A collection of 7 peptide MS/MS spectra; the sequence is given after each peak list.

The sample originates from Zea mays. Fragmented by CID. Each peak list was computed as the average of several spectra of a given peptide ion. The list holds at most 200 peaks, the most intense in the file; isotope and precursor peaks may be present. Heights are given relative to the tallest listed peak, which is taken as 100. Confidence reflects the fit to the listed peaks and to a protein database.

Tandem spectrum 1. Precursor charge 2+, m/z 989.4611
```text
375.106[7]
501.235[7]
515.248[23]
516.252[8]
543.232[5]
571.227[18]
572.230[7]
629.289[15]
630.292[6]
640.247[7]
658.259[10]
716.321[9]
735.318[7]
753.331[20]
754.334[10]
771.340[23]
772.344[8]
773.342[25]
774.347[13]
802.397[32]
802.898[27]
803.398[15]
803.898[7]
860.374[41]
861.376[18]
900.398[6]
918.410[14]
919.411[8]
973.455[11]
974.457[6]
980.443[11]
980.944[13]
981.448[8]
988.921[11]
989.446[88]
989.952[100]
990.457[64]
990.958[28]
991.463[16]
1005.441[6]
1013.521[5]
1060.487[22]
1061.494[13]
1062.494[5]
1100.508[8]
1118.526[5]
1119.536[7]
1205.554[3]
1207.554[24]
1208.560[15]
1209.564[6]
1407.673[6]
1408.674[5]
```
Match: DDGSPVSIFSLSGSNPQDR, probability 99%
PTMs: none | Chemical formula: C82H128N24O33 | Calculated monoisotopic mass: 1976.9076 Da | Cleavages seen: 11 of 18
Peak labels: b4 = 375.106, y4 = 515.248, y4 M+1 = 516.252, a6 = 543.232, b6 = 571.227, b6 M+1 = 572.230, y5 = 629.289, y5 M+1 = 630.292, b7-H2O = 640.247, b7 = 658.259, y6 = 716.321, b8-H2O = 753.331, b8-H2O M+1 = 754.334, b8 = 771.340, b8 M+1 = 772.344, y7 = 773.342, y7 M+1 = 774.347, y15++ = 802.397, y15++ M+1 = 802.898, y15++ M+2 = 803.398, y15++ M+3 = 803.898, y8 = 860.374, y8 M+1 = 861.376, b9-H2O = 900.398, b9 = 918.410, b9 M+1 = 919.411, y9 = 973.455, y9 M+1 = 974.457, precursor-H2O++ = 980.443, precursor-H2O++ M+1 = 980.944, precursor-H2O++ M+2 = 981.448, precursor++ = 989.446, precursor++ M+1 = 989.952, precursor++ M+2 = 990.457, precursor++ M+3 = 990.958, b10 = 1005.441, y10 = 1060.487, y10 M+1 = 1061.494, y10 M+2 = 1062.494, b11-H2O = 1100.508, b11 = 1118.526, b11 M+1 = 1119.536, b12 = 1205.554, y11 = 1207.554, y11 M+1 = 1208.560, y11 M+2 = 1209.564, y13 = 1407.673, y13 M+1 = 1408.674

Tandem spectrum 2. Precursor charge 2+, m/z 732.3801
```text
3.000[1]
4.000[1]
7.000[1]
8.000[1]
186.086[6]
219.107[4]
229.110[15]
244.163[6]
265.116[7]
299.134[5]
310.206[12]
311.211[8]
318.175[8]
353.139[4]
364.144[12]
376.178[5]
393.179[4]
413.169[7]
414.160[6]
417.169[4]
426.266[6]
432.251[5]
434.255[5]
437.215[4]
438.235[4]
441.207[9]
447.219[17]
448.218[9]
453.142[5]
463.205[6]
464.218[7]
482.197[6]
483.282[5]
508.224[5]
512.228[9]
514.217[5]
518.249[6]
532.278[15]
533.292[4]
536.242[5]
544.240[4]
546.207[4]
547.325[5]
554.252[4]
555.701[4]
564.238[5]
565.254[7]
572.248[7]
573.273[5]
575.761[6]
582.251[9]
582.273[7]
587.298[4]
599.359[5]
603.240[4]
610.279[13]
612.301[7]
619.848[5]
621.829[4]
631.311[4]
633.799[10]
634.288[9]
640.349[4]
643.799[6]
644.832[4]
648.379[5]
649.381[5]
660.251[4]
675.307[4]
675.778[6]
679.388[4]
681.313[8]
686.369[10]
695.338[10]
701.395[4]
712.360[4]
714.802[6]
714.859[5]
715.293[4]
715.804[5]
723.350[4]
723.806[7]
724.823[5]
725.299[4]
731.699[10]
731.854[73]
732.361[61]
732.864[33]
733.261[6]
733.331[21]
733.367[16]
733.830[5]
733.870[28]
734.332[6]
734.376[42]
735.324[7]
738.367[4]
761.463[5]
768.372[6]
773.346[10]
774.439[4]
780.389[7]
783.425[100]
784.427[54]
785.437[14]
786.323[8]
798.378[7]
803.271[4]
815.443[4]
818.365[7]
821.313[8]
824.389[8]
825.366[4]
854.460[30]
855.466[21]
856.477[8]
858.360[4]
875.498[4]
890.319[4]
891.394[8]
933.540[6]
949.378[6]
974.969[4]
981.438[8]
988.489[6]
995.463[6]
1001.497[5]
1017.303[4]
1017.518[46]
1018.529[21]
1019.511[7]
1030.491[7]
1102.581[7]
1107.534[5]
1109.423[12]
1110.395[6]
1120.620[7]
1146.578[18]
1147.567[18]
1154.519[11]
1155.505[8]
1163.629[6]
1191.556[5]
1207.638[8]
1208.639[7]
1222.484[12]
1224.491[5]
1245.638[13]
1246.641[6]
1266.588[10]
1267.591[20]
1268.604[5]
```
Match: AFVEYAPSQQVPK, probability 99%
PTMs: none | Chemical formula: C68H102N16O20 | Calculated monoisotopic mass: 1462.7456 Da | Cleavages seen: 7 of 12
Peak labels: b2 = 219.107, y2 = 244.163, b3 = 318.175, int(EYA) = 364.144, int(FVE) = 376.178, int(PSQQ) = 441.207, b4 = 447.219, b4 M+1 = 448.218, int(VEYA) = 463.205, b5 = 610.279, b6 = 681.313, y6 = 686.369, precursor-H2O++ = 723.350, precursor++ = 732.361, precursor++ M+1 = 732.864, precursor++ M+2 = 733.367, precursor++ M+3 = 733.870, y7 = 783.425, y7 M+1 = 784.427, y7 M+2 = 785.437, y8 = 854.460, y8 M+1 = 855.466, y8 M+2 = 856.477, y9 = 1017.518, y9 M+1 = 1018.529, y10 = 1146.578, y10 M+1 = 1147.567, y11 = 1245.638, y11 M+1 = 1246.641

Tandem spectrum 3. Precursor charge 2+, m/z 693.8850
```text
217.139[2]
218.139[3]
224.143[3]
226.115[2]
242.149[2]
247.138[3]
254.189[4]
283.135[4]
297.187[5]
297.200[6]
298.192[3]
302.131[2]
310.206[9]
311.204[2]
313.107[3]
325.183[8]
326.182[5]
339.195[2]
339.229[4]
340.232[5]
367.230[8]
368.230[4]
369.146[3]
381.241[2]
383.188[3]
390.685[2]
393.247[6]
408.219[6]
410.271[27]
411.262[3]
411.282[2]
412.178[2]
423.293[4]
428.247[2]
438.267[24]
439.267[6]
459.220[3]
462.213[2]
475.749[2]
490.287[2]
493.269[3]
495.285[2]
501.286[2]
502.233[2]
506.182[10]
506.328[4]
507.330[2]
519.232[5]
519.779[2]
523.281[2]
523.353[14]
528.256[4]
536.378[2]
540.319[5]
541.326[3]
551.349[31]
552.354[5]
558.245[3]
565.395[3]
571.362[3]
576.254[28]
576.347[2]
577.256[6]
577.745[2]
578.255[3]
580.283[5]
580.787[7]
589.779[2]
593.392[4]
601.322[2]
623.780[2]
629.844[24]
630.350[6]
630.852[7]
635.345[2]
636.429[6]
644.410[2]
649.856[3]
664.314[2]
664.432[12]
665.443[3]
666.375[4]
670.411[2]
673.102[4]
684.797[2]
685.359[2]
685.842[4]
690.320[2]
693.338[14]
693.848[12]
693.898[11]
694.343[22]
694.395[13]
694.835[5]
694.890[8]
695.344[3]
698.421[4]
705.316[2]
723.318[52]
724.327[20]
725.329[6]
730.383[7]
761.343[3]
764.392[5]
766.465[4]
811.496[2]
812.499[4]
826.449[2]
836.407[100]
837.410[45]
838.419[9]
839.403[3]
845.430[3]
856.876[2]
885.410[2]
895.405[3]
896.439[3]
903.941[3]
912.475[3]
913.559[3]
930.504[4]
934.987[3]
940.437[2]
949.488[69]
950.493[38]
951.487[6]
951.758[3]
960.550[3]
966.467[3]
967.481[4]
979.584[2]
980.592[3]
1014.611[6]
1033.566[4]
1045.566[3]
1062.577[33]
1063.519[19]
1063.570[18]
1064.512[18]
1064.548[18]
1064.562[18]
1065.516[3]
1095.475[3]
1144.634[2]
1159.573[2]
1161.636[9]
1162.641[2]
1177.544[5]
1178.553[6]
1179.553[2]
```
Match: AGPVLILFGGEDAK, probability 99%
PTMs: none | Chemical formula: C64H103N15O19 | Calculated monoisotopic mass: 1385.7555 Da | Cleavages seen: 9 of 13
Peak labels: b3 = 226.115, a4 = 297.187, int(PVL) = 310.206, int(PVL) M+1 = 311.204, b4 = 325.183, int(GPVL) = 367.230, int(GPVL) M+1 = 368.230, a5 = 410.271, a5 M+1 = 411.282, int(PVLI) = 423.293, b5 = 438.267, b5 M+1 = 439.267, y4 = 462.213, y5 = 519.232, y10-NH3++ = 523.281, a6 = 523.353, int(PVLIL) = 536.378, b6 = 551.349, b6 M+1 = 552.354, y6-H2O = 558.245, y6 = 576.254, y6 M+1 = 577.256, y6 M+2 = 578.255, y12++ = 629.844, y12++ M+1 = 630.350, y12++ M+2 = 630.852, a7 = 636.429, y13-NH3++ = 649.856, b7 = 664.432, b7 M+1 = 665.443, precursor-NH3++ = 685.359, y7-H2O = 705.316, y7 = 723.318, y7 M+1 = 724.327, y7 M+2 = 725.329, b8 = 811.496, y8 = 836.407, y8 M+1 = 837.410, y8 M+2 = 838.419, y9 = 949.488, y9 M+1 = 950.493, y9 M+2 = 951.487, y10 = 1062.577, y10 M+1 = 1063.570, y10 M+2 = 1064.562, y11 = 1161.636, y11 M+1 = 1162.641

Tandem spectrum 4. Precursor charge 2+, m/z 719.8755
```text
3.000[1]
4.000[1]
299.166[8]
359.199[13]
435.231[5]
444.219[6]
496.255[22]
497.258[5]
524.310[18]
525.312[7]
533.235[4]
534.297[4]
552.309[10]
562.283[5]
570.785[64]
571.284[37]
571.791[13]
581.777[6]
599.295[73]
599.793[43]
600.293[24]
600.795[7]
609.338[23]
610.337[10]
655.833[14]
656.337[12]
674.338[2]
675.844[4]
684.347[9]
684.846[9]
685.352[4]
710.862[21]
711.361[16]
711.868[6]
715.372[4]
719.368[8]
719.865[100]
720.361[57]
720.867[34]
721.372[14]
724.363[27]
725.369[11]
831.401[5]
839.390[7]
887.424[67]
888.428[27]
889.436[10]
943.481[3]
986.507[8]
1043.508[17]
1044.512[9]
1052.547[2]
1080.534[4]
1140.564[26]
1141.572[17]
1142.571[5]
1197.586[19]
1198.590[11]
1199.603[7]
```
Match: AGIGPGVYDIHSPR, probability 99%
PTMs: none | Chemical formula: C64H99N19O19 | Calculated monoisotopic mass: 1437.7365 Da | Cleavages seen: 10 of 13
Peak labels: b4 = 299.166, y3 = 359.199, b6-H2O = 435.231, y7++ = 444.219, y4 = 496.255, y4 M+1 = 497.258, a7 = 524.310, a7 M+1 = 525.312, b7-H2O = 534.297, b7 = 552.309, y10++ = 570.785, y10++ M+1 = 571.284, y10++ M+2 = 571.791, y11++ = 599.295, y11++ M+1 = 599.793, y11++ M+2 = 600.293, y11++ M+3 = 600.795, y5 = 609.338, y5 M+1 = 610.337, y12++ = 655.833, y12++ M+1 = 656.337, y13++ = 684.347, y13++ M+1 = 684.846, y13++ M+2 = 685.352, precursor-H2O++ = 710.862, precursor-H2O++ M+1 = 711.361, precursor-H2O++ M+2 = 711.868, b8 = 715.372, precursor++ = 719.865, precursor++ M+1 = 720.361, precursor++ M+2 = 720.867, precursor++ M+3 = 721.372, y6 = 724.363, y6 M+1 = 725.369, y7 = 887.424, y7 M+1 = 888.428, y7 M+2 = 889.436, b10 = 943.481, y9 = 1043.508, y9 M+1 = 1044.512, a11 = 1052.547, b11 = 1080.534, y10 = 1140.564, y10 M+1 = 1141.572, y10 M+2 = 1142.571, y11 = 1197.586, y11 M+1 = 1198.590, y11 M+2 = 1199.603

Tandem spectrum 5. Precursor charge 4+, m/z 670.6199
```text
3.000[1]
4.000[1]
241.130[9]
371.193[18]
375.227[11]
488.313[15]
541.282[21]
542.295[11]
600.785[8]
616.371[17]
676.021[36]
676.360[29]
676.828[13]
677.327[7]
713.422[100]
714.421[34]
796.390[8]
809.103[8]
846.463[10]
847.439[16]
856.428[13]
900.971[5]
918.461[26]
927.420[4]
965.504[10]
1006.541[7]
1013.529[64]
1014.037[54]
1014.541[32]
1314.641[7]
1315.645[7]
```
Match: AAIDLGIPEAIHQHGGTATLPQIVTR, probability 90%
PTMs: none | Chemical formula: C118H195N35O36 | Calculated monoisotopic mass: 2678.4504 Da | Cleavages seen: 8 of 25
Peak labels: b4 = 371.193, y3 = 375.227, y4 = 488.313, b6 = 541.282, b6 M+1 = 542.295, y5 = 616.371, y19+++ = 676.021, y19+++ M+1 = 676.360, y6 = 713.422, y6 M+1 = 714.421, y24+++ = 846.463, b19-H2O++ = 918.461, y19++ = 1013.529, y19++ M+1 = 1014.037, y19++ M+2 = 1014.541

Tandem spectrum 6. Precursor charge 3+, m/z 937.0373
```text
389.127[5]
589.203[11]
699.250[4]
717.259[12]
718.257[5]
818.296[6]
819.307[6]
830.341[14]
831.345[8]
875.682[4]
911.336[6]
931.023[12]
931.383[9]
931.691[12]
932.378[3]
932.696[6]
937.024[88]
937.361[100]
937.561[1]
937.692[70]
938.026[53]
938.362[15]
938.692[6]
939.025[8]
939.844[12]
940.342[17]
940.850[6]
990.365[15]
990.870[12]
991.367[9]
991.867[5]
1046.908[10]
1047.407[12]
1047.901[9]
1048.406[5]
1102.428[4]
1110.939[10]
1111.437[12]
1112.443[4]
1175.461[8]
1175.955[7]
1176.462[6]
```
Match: DASDAEQLTGDAGC[+57.0215]SETHGAEENDSDK, probability 90%
PTMs: carbamidomethylation on C14 | Chemical formula: C107H165N33O54S | Calculated monoisotopic mass: 2808.0900 Da | Cleavages seen: 8 of 26
Peak labels: b4 = 389.127, b6 = 589.203, b7-H2O = 699.250, b7 = 717.259, b7 M+1 = 718.257, y15++ = 818.296, b8 = 830.341, b8 M+1 = 831.345, y17++ = 911.336, precursor-H2O+++ = 931.023, b9 = 931.383, b9 M+1 = 932.378, precursor+++ = 937.024, precursor+++ M+1 = 937.361, precursor+++ M+2 = 937.692, precursor+++ M+3 = 938.026, y18++ = 939.844, y18++ M+1 = 940.342, y18++ M+2 = 940.850, y19++ = 990.365, y19++ M+1 = 990.870, y19++ M+2 = 991.367, y19++ M+3 = 991.867, y20++ = 1046.908, y20++ M+1 = 1047.407, y20++ M+2 = 1047.901, y20++ M+3 = 1048.406, y21-NH3++ = 1102.428, y21++ = 1110.939, y21++ M+1 = 1111.437, y22++ = 1175.461, y22++ M+1 = 1175.955, y22++ M+2 = 1176.462

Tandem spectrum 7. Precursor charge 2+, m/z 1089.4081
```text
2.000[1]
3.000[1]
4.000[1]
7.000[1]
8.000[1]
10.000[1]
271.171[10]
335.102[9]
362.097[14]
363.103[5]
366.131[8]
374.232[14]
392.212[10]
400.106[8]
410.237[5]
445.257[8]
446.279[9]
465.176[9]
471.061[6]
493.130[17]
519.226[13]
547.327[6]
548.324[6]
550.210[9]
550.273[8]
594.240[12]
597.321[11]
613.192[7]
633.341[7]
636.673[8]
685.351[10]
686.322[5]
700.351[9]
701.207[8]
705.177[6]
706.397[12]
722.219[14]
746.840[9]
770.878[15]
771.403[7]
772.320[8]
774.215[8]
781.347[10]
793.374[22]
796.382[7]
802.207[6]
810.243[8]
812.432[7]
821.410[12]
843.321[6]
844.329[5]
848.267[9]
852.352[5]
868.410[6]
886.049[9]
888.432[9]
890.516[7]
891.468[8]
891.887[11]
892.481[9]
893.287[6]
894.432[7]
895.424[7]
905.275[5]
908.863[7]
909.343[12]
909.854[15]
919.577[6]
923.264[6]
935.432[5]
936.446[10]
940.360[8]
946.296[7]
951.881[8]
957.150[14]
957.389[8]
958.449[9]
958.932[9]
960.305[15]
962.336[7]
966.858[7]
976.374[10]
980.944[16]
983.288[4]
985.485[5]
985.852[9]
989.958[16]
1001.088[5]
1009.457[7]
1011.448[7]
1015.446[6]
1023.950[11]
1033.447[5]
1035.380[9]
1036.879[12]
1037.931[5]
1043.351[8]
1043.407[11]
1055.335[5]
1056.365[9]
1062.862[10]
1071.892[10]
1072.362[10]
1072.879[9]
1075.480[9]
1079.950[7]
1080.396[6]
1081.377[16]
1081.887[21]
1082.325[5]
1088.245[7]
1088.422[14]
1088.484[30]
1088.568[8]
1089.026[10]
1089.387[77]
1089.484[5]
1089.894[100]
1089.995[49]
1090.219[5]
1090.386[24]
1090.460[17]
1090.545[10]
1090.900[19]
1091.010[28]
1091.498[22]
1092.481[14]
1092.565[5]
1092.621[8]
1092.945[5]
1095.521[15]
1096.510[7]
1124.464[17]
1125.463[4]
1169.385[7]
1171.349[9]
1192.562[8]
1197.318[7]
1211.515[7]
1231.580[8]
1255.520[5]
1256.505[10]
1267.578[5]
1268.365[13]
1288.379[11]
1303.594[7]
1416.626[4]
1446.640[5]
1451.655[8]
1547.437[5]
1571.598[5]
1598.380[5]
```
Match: DDMMNDSNMDDTC[+57.0215]STANLK, probability 90%
PTMs: carbamidomethylation on C13 | Chemical formula: C81H132N24O38S4 | Calculated monoisotopic mass: 2176.8017 Da | Cleavages seen: 12 of 18
Peak labels: b3 = 362.097, b3 M+1 = 363.103, y3 = 374.232, y4 = 445.257, b4 = 493.130, y6 = 633.341, b6-NH3 = 705.177, b6 = 722.219, y7 = 793.374, y15++ = 843.321, y8 = 894.432, y8 M+1 = 895.424, b8-H2O = 905.275, y16++ = 908.863, b8 = 923.264, y9 = 1009.457, precursor-H2O++ = 1080.396, precursor++ = 1089.387, precursor++ M+1 = 1089.894, precursor++ M+2 = 1090.386, precursor++ M+3 = 1090.900, y10 = 1124.464, y10 M+1 = 1125.463, b10 = 1169.385, y11 = 1255.520, y14 = 1571.598